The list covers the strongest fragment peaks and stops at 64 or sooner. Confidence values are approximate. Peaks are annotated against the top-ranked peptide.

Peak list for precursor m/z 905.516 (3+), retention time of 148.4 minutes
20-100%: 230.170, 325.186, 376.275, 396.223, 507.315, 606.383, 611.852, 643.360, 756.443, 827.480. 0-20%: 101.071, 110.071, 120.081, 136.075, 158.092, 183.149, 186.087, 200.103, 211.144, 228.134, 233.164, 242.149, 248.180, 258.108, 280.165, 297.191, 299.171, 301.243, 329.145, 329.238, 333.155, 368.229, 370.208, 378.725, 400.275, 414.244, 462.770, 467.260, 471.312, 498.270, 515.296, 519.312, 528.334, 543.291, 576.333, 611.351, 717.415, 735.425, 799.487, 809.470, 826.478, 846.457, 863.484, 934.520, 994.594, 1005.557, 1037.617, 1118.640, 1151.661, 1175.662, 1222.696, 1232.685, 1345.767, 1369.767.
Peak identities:
mz,ion
376.275,y_1 +K(+229.16)
507.315,y_2 +M
606.383,y_3 +V
735.425,y_4 +E
863.484,y_5 +Q
934.520,y_6 +A
1005.557,y_7 +A
1118.640,y_8 +L
1175.662,y_9 +G
1232.685,y_10 +G
1345.767,y_11 +I
329.238,b_1 +(+229.16)-V
400.275,b_2 +A
471.312,b_3 +A
528.334,b_4 +G
643.360,b_5 +D
756.443,b_6 +L
827.480,b_7 +A
1037.617,b_9 +PI
1151.661,b_10 +N
1222.696,b_11 +A
1369.767,b_12 +F
717.415,y_4-H2O
846.457,y_5-NH3
809.470,b_7-H2O
301.243,a_1
799.487,a_7
158.092,internal NA-CO
183.149,internal PI-CO
186.087,internal NA
200.103,internal AQ
211.144,internal PI
228.134,internal IN
242.149,internal GLA
258.108,internal QE
299.171,internal INA
325.186,internal PIN
329.145,internal AQE
333.155,internal NAF
396.223,internal APIN
543.291,internal PINAF
101.071,imm Q
120.081,imm F
230.170,whole tag
Possible identities:
1) (+229.16)-VAAGDLAPINAFIGGLAAQEVMK(+229.16) (99%)
Calculated monoisotopic mass: 2713.5243 Da
Explained intensity: 80%
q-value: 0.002
Protein match: Ubiquitin-like modifier-activating enzyme 1 (Uba1, Q02053)
Position in protein: 389-411
Specificity: one end was not made by the enzyme

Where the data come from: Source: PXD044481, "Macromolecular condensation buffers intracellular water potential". The sample analysed here came from Mus musculus. Recorded for this sample: material: primary lung fibroblasts; tmt channels: control, hypoosmotic, hyperosmotic, low temperature, high temperature (duplicates) mixed in one run. Proteolysis was carried out with trypsin. Instrument and fragmentation method: Q Exactive, HCD.